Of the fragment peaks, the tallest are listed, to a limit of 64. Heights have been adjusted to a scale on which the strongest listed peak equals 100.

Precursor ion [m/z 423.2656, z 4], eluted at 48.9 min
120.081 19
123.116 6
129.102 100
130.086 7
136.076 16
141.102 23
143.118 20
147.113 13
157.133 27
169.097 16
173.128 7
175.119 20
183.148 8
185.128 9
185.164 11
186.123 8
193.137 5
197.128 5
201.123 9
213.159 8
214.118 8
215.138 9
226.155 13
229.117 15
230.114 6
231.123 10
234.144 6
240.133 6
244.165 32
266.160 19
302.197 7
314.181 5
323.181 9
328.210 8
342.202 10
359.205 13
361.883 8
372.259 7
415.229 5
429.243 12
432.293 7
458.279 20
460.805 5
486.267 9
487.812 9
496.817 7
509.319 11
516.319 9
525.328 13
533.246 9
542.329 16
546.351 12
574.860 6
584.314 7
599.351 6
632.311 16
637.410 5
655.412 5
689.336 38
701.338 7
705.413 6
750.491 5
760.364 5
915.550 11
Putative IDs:
1. (+57.02)-KQTALVELLKHKPK [moderate]
2. K(+57.02)QTALVELLKHKPK [very weak]
These differ only in where the modification sits.
Species: Bos taurus | Neutral mass: 1689.033 Da
Ions assigned, assuming the first: 129.102 y(1)-H2O, 130.086 y(1)-NH3, 147.113 y(1), 186.123 b(1), 226.155 y(2)-H2O, 244.165 y(2), 314.181 b(2), 372.259 y(3), 415.229 b(3), 432.293 y(7)++, 486.267 b(4), 487.812 y(8)-H2O++, 496.817 y(8)++, 509.319 y(4), 546.351 y(9)++, 599.351 b(5), 637.410 y(5), 750.491 y(6)

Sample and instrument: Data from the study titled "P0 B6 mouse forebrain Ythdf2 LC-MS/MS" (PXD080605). In terms of species, the sample is from Mus musculus. Conditions of this sample: strain: C57BL/6; material: forebrain; time: postnatal day 0; genotype: wild type; treatment: Ythdf2 antibody pull-down; extract: co-immunoprecipitation, in-gel digest. enzyme=trypsin. MS2 spectra: HCD, acquired on Q Exactive Plus.